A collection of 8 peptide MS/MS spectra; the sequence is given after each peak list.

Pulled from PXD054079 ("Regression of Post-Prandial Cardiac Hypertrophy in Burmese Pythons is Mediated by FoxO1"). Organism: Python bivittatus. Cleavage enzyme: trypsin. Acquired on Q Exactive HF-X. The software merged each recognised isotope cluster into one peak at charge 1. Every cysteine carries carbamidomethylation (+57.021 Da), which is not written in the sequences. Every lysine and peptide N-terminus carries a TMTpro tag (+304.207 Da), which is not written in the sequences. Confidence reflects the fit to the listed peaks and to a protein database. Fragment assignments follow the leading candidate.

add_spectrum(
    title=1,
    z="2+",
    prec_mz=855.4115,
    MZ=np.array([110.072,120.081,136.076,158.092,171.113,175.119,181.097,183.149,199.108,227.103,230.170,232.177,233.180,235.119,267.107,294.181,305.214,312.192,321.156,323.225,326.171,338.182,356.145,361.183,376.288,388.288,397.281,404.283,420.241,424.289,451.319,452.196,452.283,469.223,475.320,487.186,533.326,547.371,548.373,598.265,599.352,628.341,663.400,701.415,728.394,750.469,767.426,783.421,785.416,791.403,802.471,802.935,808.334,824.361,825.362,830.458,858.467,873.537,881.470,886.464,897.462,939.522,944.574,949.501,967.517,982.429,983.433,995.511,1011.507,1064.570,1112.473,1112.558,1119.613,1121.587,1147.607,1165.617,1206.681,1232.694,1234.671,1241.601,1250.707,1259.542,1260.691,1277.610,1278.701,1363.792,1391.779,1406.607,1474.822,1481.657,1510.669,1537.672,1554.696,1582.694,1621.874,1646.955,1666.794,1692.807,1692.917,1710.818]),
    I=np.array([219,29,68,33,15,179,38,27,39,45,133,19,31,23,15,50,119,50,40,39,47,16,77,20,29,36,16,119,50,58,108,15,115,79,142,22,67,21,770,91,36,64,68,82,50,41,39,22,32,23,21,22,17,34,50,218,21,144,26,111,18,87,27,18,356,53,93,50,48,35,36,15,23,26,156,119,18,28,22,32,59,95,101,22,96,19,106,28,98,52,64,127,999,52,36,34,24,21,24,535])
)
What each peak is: 120.081 = imm F, 136.076 = imm Y, 158.092 = y1-NH3, 175.119 = y1, 305.214 = tag ion, 321.156 = y2-NH3, 338.182 = y2, 424.289 = a1, 452.196 = y3-NH3, 452.283 = b1, 469.223 = y3, 598.265 = y4, 599.352 = b2, 728.394 = b3, 785.416 = b4, 824.361 = y6, 858.467 = a5, 886.464 = b5, 982.429 = y8, 1112.558 = b7, 1241.601 = b8
Best hit: FFEGTPEEMYR (prob. 90%)
Mods: only the fixed ones; Precursor error: -0.4 ppm; Explained intensity: 15%; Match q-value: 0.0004; Protein's organism: Python bivittatus

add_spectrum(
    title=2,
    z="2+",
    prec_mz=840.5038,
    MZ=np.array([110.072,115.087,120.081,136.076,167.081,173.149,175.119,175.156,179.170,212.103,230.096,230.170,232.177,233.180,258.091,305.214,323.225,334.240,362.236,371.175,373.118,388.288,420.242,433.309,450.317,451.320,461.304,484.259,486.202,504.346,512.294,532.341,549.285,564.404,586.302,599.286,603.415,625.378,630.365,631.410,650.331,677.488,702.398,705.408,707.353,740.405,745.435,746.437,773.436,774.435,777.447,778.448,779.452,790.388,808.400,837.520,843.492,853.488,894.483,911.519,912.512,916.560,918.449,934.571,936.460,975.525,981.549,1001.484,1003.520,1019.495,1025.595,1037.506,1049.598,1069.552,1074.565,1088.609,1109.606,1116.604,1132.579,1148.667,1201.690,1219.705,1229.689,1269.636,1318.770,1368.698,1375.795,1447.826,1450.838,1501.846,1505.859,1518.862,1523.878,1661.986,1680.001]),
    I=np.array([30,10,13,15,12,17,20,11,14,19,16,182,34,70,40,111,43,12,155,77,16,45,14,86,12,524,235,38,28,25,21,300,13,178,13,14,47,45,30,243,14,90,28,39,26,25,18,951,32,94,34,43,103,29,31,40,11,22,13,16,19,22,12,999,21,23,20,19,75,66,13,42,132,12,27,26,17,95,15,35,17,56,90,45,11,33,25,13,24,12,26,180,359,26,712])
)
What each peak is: 230.096 = PC-CO internal, 258.091 = PC internal, 305.214 = tag ion, 334.240 = a1, 362.236 = b1, 371.175 = PCL internal, 373.118 = DPC internal, 433.309 = a2, 451.320 = y1, 461.304 = b2, 484.259 = PCLI internal, 486.202 = DPCL internal, 504.346 = a3, 532.341 = b3, 564.404 = y2, 603.415 = a4, 631.410 = b4, 677.488 = y3, 746.437 = b5, 837.520 = y4, 843.492 = b6, 934.571 = y5, 975.525 = a7, 1003.520 = b7, 1049.598 = y6, 1088.609 = a8, 1116.604 = b8, 1148.667 = y7, 1201.690 = y8-H2O, 1219.705 = y8, 1229.689 = b9, 1318.770 = y9, 1680.001 = precursor
Best hit: GVAVDPCLIK (prob. 99%)
Mods: only the fixed ones; Precursor error: -0.4 ppm; Explained intensity: 70%; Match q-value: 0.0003; Protein's organism: Python bivittatus

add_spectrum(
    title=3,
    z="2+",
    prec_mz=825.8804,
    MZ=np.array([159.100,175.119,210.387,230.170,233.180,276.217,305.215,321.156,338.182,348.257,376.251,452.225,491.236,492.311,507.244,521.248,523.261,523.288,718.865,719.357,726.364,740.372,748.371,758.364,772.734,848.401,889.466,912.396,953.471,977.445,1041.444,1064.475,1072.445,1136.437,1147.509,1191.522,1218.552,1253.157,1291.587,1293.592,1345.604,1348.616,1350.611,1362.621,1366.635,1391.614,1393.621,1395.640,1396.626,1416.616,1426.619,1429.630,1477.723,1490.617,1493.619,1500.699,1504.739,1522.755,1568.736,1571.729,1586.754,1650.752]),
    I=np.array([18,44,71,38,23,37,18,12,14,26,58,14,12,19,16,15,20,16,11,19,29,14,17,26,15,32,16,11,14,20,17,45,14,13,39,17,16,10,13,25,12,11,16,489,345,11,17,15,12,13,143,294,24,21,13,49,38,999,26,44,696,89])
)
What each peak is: 175.119 = y1, 305.215 = tag ion, 321.156 = y2-NH3, 338.182 = y2, 348.257 = a1, 376.251 = b1, 452.225 = y3, 523.261 = y4, 523.288 = b2, 848.401 = y7-CH4SO, 912.396 = y7, 977.445 = y8-CH4SO, 1041.444 = y8, 1064.475 = y9-CH4SO, 1650.752 = precursor
Best hit: AM(ox)SENQM(ox)ANYR (prob. 90%)
Mods: oxidation on M2 and oxidation on M7; Precursor error: +0.0 ppm; Explained intensity: 10%; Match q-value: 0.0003

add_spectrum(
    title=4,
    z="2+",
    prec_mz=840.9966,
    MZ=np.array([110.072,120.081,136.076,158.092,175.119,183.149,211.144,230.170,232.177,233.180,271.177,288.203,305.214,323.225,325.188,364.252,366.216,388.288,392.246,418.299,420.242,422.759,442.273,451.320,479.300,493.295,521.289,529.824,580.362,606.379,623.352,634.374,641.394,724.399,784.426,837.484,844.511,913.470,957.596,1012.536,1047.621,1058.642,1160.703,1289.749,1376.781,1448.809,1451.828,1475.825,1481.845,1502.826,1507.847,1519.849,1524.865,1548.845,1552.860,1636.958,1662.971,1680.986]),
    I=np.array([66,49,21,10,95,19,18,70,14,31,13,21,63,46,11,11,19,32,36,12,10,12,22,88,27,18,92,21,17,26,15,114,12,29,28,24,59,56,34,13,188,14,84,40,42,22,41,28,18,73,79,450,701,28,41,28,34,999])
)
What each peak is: 120.081 = imm F, 158.092 = y1-NH3, 175.119 = y1, 271.177 = y2-NH3, 288.203 = y2, 305.214 = tag ion, 364.252 = a1, 392.246 = b1, 493.295 = a2, 521.289 = b2, 606.379 = a3, 623.352 = y5, 634.374 = b3, 724.399 = y6, 837.484 = y7, 844.511 = b5, 957.596 = b6, 1047.621 = y9, 1058.642 = b7, 1160.703 = y10, 1289.749 = y11, 1680.986 = precursor
Best hit: SELPLLTSTFLR (prob. 99%)
Mods: only the fixed ones; Precursor error: +0.2 ppm; Explained intensity: 47%; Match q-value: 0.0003; Protein's organism: Python bivittatus

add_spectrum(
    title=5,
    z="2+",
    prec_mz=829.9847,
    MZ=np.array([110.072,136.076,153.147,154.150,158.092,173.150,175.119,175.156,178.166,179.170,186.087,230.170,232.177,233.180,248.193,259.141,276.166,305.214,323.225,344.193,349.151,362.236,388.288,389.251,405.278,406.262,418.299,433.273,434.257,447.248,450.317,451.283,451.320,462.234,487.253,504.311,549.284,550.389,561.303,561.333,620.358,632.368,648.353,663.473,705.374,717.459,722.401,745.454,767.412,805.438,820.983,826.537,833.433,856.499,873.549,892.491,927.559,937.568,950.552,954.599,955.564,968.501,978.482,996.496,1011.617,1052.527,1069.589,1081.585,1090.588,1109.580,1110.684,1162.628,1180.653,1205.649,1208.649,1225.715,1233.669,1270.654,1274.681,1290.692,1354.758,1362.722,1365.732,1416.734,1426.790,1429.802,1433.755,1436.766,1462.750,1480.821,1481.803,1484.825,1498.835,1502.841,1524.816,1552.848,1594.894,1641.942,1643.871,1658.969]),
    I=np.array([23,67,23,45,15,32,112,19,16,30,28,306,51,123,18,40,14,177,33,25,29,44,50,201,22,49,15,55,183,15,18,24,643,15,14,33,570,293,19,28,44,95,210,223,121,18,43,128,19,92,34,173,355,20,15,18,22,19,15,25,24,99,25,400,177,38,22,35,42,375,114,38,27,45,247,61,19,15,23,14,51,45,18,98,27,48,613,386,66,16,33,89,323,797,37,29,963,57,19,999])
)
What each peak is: 136.076 = imm Y, 305.214 = tag ion, 349.151 = GQY internal, 406.262 = a1, 434.257 = b1, 451.320 = y1, 462.234 = GQYL internal, 549.284 = b2, 550.389 = y2, 620.358 = a3, 648.353 = b3, 663.473 = y3, 705.374 = b4, 805.438 = a5, 820.983 = precursor-H2O^2, 826.537 = y4, 833.433 = b5, 937.568 = y5-NH3, 954.599 = y5, 968.501 = a6, 978.482 = b6-H2O, 996.496 = b6, 1011.617 = y6, 1081.585 = a7, 1109.580 = b7, 1110.684 = y7, 1180.653 = a8, 1208.649 = b8, 1225.715 = y8, 1658.969 = precursor
Best hit: EDVGQYLVK (prob. 99%)
Mods: only the fixed ones; Precursor error: +0.7 ppm; Explained intensity: 50%; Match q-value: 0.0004; Protein's organism: Python bivittatus

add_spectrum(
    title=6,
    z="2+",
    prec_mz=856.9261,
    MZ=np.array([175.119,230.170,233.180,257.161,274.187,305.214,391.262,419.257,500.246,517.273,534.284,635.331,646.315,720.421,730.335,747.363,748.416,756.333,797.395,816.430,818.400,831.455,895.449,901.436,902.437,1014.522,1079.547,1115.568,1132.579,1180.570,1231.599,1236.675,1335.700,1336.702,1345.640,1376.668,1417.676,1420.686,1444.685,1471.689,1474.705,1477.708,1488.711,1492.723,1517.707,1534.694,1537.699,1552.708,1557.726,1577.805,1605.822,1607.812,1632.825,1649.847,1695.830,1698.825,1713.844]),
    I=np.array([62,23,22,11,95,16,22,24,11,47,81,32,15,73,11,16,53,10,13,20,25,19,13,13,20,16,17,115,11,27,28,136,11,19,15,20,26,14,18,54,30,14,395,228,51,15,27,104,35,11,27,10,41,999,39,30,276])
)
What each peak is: 175.119 = y1, 257.161 = y2-NH3, 274.187 = y2, 305.214 = tag ion, 391.262 = a1, 419.257 = b1, 500.246 = y4-NH3, 517.273 = y4, 534.284 = b2, 635.331 = b3, 646.315 = y5, 720.421 = a4, 730.335 = y6-NH3, 747.363 = y6, 748.416 = b4, 818.400 = y7, 831.455 = b5-CH4SO, 895.449 = b5, 901.436 = y8-CH4SO, 1014.522 = y9-CH4SO, 1115.568 = y10-CH4SO, 1132.579 = b8-CH4SO
Best hit: NDTIM(ox)ATENEVR (prob. 90%)
Mods: oxidation on M5; Precursor error: +0.3 ppm; Explained intensity: 22%; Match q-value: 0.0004; Protein's organism: Python bivittatus

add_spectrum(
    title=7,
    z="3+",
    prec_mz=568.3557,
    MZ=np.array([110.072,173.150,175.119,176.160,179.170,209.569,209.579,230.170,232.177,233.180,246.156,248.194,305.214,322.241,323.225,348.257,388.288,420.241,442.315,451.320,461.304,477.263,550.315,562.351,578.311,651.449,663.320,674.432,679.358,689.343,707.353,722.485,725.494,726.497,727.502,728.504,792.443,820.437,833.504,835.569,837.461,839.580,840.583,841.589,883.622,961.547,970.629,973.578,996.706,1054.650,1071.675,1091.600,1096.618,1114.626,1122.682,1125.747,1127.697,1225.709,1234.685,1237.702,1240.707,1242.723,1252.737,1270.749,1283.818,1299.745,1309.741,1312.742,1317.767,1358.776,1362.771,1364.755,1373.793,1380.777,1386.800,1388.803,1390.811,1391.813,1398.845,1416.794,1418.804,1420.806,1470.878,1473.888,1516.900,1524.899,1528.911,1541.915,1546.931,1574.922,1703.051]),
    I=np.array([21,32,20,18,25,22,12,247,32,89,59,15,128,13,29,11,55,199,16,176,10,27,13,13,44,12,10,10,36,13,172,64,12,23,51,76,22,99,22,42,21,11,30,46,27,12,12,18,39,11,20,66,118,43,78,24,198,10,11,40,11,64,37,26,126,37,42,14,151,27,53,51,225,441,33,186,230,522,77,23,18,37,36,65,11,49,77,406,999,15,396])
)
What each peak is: 305.214 = tag ion, 420.241 = b1, 442.315 = y2^2, 451.320 = y1, 477.263 = b2, 550.315 = a3, 562.351 = precursor-H2O^3, 578.311 = b3, 679.358 = a4, 689.343 = b4-H2O, 707.353 = b4, 792.443 = a5, 820.437 = b5, 883.622 = y2, 996.706 = y3, 1125.747 = y4, 1252.737 = b6, 1283.818 = y6, 1703.051 = precursor
Best hit: DGTEIKK (prob. 90%)
Mods: only the fixed ones; Precursor error: +0.4 ppm; Explained intensity: 22%; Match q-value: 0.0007; Protein's organism: Python bivittatus

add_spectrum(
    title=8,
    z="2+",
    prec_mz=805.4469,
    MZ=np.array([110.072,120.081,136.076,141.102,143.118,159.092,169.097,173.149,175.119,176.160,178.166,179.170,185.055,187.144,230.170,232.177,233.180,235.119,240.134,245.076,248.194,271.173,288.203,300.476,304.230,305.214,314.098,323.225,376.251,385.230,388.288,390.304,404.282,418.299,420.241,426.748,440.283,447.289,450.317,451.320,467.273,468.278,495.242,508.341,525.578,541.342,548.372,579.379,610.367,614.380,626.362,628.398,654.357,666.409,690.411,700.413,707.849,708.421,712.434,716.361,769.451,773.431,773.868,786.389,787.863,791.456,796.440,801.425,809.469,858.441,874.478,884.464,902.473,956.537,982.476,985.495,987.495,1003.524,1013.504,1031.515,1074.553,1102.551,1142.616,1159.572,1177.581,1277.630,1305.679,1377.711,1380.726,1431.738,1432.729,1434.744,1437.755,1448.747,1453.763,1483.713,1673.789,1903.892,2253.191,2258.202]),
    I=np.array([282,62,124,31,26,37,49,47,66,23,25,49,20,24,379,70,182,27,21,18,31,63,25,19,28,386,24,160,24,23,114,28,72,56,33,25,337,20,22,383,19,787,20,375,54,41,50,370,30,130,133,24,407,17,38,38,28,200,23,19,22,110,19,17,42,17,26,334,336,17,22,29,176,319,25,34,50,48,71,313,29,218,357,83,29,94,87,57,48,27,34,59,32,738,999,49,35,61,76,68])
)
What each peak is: 120.081 = imm F, 136.076 = imm Y, 159.092 = imm W, 305.214 = tag ion, 440.283 = a1, 451.320 = y1, 468.278 = b1, 508.341 = y2, 579.379 = y3, 626.362 = a2, 654.357 = b2, 690.411 = y4-H2O, 708.421 = y4, 773.431 = a3, 791.456 = y5-H2O, 796.440 = precursor-H2O^2, 801.425 = b3, 809.469 = y5, 874.478 = a4, 884.464 = b4-H2O, 902.473 = b4, 956.537 = y6, 1003.524 = a5, 1013.504 = b5-H2O, 1031.515 = b5, 1074.553 = a6, 1102.551 = b6, 1142.616 = y7, 1159.572 = b7
Best hit: YWFTEAGK (prob. 99%)
Mods: only the fixed ones; Precursor error: -0.3 ppm; Explained intensity: 54%; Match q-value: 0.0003; Protein's organism: Python bivittatus